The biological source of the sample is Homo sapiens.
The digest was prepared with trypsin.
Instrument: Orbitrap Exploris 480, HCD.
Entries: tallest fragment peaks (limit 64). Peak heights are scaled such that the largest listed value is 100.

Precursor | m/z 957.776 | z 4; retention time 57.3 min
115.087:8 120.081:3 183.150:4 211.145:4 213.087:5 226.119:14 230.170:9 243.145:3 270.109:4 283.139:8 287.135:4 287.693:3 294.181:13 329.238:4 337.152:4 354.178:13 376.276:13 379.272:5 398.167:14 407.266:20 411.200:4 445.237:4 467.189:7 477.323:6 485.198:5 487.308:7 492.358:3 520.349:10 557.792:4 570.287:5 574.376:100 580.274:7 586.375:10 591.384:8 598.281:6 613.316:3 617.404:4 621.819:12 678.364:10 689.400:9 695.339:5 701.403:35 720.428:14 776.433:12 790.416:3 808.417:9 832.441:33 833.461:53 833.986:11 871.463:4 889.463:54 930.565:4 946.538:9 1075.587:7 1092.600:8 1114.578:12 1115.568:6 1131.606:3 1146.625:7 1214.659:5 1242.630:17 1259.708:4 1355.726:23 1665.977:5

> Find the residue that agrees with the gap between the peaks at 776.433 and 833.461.
A difference of 57.028 is observed; it matches glycine (G), residue mass 57.021.

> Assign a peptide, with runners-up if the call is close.
* (tmt)-VASVDMGPQQLPDGQSLPIPPVILAELGSDPTK(tmt): 0.99

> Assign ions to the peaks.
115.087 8 n/a
120.081 3 n/a
183.150 4 internal LP-CO
211.145 4 internal LP
213.087 5 internal PD
226.119 14 internal PQ
230.170 9 cleaved tag
243.145 3 n/a
270.109 4 internal PDG
283.139 8 internal GPQ
287.135 4 n/a
287.693 3 y(3)++
294.181 13 internal PPV
329.238 4 b(1)+
337.152 4 n/a
354.178 13 internal PQQ
376.276 13 y(1)+
379.272 5 n/a
398.167 14 internal PDGQ
407.266 20 internal IPPV
411.200 4 internal GPQQ
445.237 4 n/a
467.189 7 n/a
477.323 6 y(2)+
485.198 5 internal PDGQS
487.308 7 b(3)+
492.358 3 n/a
520.349 10 internal PPVIL
557.792 4 n/a
570.287 5 n/a
574.376 100 y(3)+
580.274 7 n/a
586.375 10 b(4)+
591.384 8 internal PPVILA
598.281 6 internal PDGQSL
613.316 3 n/a
617.404 4 internal PIPPVI
621.819 12 n/a
678.364 10 n/a
689.400 9 y(4)+
695.339 5 n/a
701.403 35 b(5)+
720.428 14 n/a
776.433 12 y(5)+
790.416 3 n/a
808.417 9 n/a
832.441 33 b(6)+
833.461 53 y(6)+
833.986 11 n/a
871.463 4 b(7)-H2O+
889.463 54 b(7)+
930.565 4 n/a
946.538 9 y(7)+
1075.587 7 y(8)+
1092.600 8 n/a
1114.578 12 b(9)+
1115.568 6 n/a
1131.606 3 n/a
1146.625 7 y(9)+
1214.659 5 n/a
1242.630 17 b(10)+
1259.708 4 y(10)+
1355.726 23 b(11)+
1665.977 5 y(14)+

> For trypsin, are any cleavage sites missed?
It has none.

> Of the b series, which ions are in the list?
b1, b3, b4, b5, b6, b7, b9, b10 and b11.

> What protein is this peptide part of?
Beta-Ala-His dipeptidase (CNDP1, Q96KN2), residues 92 to 124.